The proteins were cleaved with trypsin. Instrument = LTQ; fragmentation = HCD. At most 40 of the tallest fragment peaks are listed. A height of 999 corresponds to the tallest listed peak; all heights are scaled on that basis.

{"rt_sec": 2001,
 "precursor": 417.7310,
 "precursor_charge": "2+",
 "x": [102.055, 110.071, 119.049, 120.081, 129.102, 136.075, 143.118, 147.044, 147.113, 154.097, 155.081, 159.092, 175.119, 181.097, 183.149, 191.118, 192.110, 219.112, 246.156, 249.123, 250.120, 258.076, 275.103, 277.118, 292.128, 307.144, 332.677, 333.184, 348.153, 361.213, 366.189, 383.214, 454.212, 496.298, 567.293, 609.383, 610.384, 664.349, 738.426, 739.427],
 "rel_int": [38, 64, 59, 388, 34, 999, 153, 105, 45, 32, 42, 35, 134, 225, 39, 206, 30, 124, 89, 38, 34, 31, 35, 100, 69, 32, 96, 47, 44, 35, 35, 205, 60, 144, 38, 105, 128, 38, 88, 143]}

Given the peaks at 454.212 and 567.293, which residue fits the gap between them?
Here the gap is 113.081, a match for leucine or isoleucine (L/I) with its residue mass of 113.084.

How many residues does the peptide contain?
The peptide has 7 residues.

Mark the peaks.
147.113 y1, 307.144 y2, 454.212 y3, 567.293 y4, 664.349 y5, 332.677 y5 2+, 129.102 y1-H2O, 143.118 a2, 120.081 immonium F

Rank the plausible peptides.
1. GLPLFC[+57.0215]K (0.95)

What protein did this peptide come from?
(thale cress) hypothetical protein (AT9943_LOCUS8433, A0A7G2EF98), residues 92 to 98 (not unique: other genes encoding it, 12).

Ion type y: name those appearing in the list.
y1, y2, y3, y4 and y5.

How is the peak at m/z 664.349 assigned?
The peak at m/z 664.349 is the ion y5, which here means the last 5 residues (PLFCK), charge 1+.